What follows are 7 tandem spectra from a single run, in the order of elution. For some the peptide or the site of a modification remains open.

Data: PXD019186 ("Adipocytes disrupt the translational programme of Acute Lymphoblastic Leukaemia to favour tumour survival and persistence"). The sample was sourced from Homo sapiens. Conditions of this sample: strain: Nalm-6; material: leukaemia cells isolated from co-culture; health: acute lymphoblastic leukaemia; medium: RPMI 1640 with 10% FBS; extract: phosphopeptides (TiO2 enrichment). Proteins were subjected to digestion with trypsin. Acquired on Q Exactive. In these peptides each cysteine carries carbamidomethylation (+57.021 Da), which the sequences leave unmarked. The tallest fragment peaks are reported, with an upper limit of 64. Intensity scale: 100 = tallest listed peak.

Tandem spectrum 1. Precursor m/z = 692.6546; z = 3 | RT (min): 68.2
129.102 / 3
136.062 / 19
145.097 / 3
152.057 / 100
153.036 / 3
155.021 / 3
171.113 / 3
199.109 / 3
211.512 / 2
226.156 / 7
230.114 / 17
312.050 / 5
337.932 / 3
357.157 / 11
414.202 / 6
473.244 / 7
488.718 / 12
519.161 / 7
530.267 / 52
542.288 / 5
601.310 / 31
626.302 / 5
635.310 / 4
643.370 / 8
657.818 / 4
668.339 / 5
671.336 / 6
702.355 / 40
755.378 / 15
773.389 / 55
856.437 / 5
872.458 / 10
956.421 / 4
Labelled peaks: y5 at 473.244 | y6 +G at 530.267 | y7 +A at 601.310 | y8 +T at 702.355 | y9 +A at 773.389 | y10 +V at 872.458 | y9-H2O at 755.378 | b5-H2O at 519.161 | LG internal at 171.113 | PT internal at 199.109 | TAG internal at 230.114
Sequences that fit: {"NGS[+79.9663]PTPAGSLGGGAVATAGGPGSR": "about even, 60%", "NGSPT[+79.9663]PAGSLGGGAVATAGGPGSR": "less likely, 25%", "other": "less likely, 15%"}
The doubt is over which residue is modified.
Taxon: Homo sapiens

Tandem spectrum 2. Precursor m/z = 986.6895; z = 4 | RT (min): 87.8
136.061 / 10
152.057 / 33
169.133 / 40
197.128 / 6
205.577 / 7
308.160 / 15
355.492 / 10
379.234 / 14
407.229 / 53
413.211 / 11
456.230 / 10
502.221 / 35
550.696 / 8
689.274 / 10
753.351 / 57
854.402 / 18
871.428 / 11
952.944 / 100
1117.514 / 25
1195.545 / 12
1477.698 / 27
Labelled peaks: y3 +HEK at 413.211 | y6 +PQD at 753.351 | y7 +T at 854.402 | y13 at 1477.698 | b3 +[-17.0265]-QVP at 308.160 | b4 +V at 407.229 | y18-H3PO4(2+) at 952.944 | y22-H3PO4(2+) at 1117.514 | a4 at 379.234 | VP-CO internal at 169.133 | VP internal at 197.128
Sequences that fit: {"[-17.0265]-QVPVM[+15.9949]QGTGMQGASIQGGSQPGGFS[+79.9663]PGQNQVTPQDHEK": "about even, 60%", "other": "about even, 40%"}

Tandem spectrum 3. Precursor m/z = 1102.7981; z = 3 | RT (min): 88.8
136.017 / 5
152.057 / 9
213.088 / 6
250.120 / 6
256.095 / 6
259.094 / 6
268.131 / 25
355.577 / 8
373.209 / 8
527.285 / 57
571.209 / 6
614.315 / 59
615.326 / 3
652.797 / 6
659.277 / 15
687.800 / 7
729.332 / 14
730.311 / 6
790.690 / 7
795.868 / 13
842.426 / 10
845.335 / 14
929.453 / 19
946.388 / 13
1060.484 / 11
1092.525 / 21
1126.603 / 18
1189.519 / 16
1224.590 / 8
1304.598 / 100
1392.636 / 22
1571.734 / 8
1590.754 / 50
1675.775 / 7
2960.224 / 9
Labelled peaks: y3 +PEK at 373.209 | y5 +PG at 527.285 | y6 +S at 614.315 | y7 +D at 729.332 | y8 +L at 842.426 | y9 +S at 929.453 | y10 +Y at 1092.525 | y12 +PD at 1304.598 | y12(2+) at 652.797 | y11-H2O at 1189.519 | y13-NH3(2+) at 687.800 | y15-H2O at 1571.734 | b6-H3PO4 at 659.277 | b7-H3PO4 at 730.311 | b8-H3PO4 at 845.335 | b9-H3PO4 at 946.388 | PD internal at 213.088 | EE internal at 259.094
Sequences that fit: {"ALS[+79.9663]EEM[+15.9949]ADTLEEGSASPTSPDYSLDSPGPEK": "about even, 60%", "ALSEEM[+15.9949]ADTLEEGSAS[+79.9663]PTSPDYSLDSPGPEK": "less likely, 10%", "ALSEEM[+15.9949]ADTLEEGSASPTS[+79.9663]PDYSLDSPGPEK": "less likely, 10%", "other": "less likely, 20%"}
The doubt is over which residue is modified.
Taxon: Homo sapiens

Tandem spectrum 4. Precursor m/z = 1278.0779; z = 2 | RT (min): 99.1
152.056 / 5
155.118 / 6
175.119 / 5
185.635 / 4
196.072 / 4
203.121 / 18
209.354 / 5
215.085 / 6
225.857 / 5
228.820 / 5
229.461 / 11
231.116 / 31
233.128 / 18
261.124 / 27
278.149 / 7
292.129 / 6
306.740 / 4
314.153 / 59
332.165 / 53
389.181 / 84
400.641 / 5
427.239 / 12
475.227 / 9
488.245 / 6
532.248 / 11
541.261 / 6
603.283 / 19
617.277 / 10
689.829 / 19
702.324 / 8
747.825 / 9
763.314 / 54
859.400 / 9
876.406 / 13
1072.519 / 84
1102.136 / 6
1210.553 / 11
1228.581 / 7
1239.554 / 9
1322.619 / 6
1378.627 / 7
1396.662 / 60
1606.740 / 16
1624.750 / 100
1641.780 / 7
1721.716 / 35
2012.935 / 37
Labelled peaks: y1 +R at 175.119 | y4 +GQD at 475.227 | y5 +G at 532.248 | y6 +A at 603.283 | y7 +C at 763.314 | y8 +I at 876.406 | y10 +PV at 1072.519 | y14(2+) at 747.825 | b2 +VM at 231.116 | b3 +T at 332.165 | y12-H3PO4 at 1228.581 | y14-H3PO4 at 1396.662 | y16-H3PO4 at 1624.750 | y19-H3PO4 at 2012.935 | b3-H2O at 314.153 | b4-H2O at 427.239 | a2 at 203.121 | PY-CO internal at 233.128 | PY internal at 261.124 | YQ internal at 292.129 | PYQ internal at 389.181 | PYQPM internal at 617.277
Sequences that fit: {"VMTIPYQPMPASS[+79.9663]PVICAGGQDR": "highly likely, 90%", "VMTIPYQPMPAS[+79.9663]SPVICAGGQDR": "less likely, 10%"}
The doubt is over which residue is modified.
Monoisotopic mass: 2554.1420 Da
Precursor error: -0.3 ppm
Taxon: Homo sapiens

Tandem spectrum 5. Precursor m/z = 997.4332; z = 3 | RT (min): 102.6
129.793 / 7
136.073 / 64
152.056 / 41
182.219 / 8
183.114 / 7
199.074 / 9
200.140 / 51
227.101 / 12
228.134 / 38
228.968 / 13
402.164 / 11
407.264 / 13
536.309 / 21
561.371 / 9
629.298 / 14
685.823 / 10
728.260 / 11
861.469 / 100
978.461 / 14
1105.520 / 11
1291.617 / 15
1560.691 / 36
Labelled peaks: y3 +FLK at 407.264 | y4 +E at 536.309 | y7 +PEV at 861.469 | y9 +ED at 1105.520 | y11 +GE at 1291.617 | b2 +NL at 228.134 | b6 at 629.298 | y14-H3PO4 at 1560.691 | a2 at 200.140 | PE internal at 227.101 | TAND internal at 402.164 | Imm-Y at 136.073
Sequences that fit: {"NLTANDPSQEYVAS[+79.9663]EGEEDPEVEFLK": "more likely than not, 75%", "NLTANDPS[+79.9663]QEYVASEGEEDPEVEFLK": "less likely, 10%", "NLTANDPSQEY[+79.9663]VASEGEEDPEVEFLK": "less likely, 5%"}
The doubt is over which residue is modified.
Taxon: Homo sapiens

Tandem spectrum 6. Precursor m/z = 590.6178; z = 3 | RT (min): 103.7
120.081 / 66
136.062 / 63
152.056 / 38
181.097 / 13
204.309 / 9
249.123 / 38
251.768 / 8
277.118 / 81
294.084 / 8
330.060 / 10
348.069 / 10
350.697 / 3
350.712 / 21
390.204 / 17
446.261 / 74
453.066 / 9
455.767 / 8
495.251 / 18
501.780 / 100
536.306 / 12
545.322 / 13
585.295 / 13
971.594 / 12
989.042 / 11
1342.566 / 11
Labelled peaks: y8(2+) at 495.251 | b2 +FE at 277.118 | b3 +L at 390.204 | y8-H3PO4(2+) at 446.261 | y10-H3PO4(2+) at 585.295 | a2 at 249.123 | Imm-F at 120.081
Sequences that fit: {"FELLPT[+79.9663]PPLS[+79.9663]PSRR": "more likely than not, 70%", "FELLPT[+79.9663]PPLSPS[+79.9663]RR": "less likely, 20%"}
The doubt is over which residue is modified.
Taxon: Homo sapiens

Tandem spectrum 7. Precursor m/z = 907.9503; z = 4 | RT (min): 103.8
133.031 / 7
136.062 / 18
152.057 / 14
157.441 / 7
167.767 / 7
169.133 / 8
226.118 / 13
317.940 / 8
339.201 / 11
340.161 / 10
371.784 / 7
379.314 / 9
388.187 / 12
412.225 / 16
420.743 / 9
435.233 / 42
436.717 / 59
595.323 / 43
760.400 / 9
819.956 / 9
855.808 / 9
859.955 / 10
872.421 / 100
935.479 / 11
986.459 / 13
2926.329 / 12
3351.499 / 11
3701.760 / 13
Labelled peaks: y3 +PYR at 435.233 | y6(2+) +PQD at 388.187 | y7 +P at 872.421 | y7(2+) at 436.717 | y8 +N at 986.459 | b6 at 595.323 | PQ internal at 226.118 | PQL internal at 339.201 | PNQ internal at 340.161
Sequences that fit: {"GSHSLLPNQVPVPQLPVQSATS[+79.9663]PDLNPPQDPYR": "about even, 40%", "GSHSLLPNQVPVPQLPVQSAT[+79.9663]SPDLNPPQDPYR": "less likely, 10%", "GSHSLLPNQVPVPQLPVQS[+79.9663]ATSPDLNPPQDPYR": "less likely, 5%", "other": "about even, 45%"}
The doubt is over which residue is modified.